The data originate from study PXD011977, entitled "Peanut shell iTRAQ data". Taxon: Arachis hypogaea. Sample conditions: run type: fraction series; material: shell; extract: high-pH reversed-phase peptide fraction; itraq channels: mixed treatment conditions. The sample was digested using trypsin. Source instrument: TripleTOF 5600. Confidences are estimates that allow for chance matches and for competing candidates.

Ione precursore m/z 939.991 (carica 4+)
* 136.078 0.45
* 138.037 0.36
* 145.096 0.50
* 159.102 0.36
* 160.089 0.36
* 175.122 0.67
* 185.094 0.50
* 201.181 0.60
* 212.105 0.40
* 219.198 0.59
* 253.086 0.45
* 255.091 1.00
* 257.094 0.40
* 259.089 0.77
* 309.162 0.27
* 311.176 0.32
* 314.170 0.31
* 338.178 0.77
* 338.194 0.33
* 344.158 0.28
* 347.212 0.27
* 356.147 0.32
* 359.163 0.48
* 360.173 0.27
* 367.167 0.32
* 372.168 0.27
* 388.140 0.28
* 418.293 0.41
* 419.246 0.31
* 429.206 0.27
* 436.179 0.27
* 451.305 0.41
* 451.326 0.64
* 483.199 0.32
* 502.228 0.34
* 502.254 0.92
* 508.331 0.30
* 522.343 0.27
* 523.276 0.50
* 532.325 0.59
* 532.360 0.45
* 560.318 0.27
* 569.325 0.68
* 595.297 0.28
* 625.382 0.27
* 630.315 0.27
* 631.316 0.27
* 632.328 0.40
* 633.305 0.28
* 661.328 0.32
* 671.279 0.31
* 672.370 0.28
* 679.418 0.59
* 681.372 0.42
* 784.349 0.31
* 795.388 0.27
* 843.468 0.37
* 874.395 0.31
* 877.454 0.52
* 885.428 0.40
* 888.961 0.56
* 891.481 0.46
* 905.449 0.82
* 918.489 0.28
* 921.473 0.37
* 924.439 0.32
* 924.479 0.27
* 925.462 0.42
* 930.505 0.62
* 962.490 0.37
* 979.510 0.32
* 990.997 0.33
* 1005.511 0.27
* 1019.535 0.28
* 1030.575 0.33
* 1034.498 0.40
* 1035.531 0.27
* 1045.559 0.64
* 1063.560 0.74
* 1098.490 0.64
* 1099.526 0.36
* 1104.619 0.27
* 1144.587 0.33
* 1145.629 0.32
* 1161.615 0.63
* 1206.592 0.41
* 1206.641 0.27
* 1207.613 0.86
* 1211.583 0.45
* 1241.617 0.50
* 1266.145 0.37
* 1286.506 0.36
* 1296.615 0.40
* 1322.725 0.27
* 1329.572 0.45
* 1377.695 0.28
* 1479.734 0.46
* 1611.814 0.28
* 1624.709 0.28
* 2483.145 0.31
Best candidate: [iTRAQ8plex]-NIFPDATVIAEDVSGM[Oxidation]PGLGRPVSEGGIGFDYR
Estimated probability: 90%
Modified residues: an iTRAQ 8-plex tag on the N-terminus and oxidation on M16
Theoretical neutral mass: 3755.8772 Da
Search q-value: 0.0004
Matched peaks: 136.078 = imm Y, 175.122 = y1, 338.178 = y2, 436.179 = y3-NH3, 679.418 = b3, 888.961 = y17++, 891.481 = b5, 962.490 = y18++, 990.997 = y19++, 1034.498 = y20++, 1045.559 = b7-H2O, 1063.560 = b7, 1145.629 = b8-NH3, 1296.615 = y12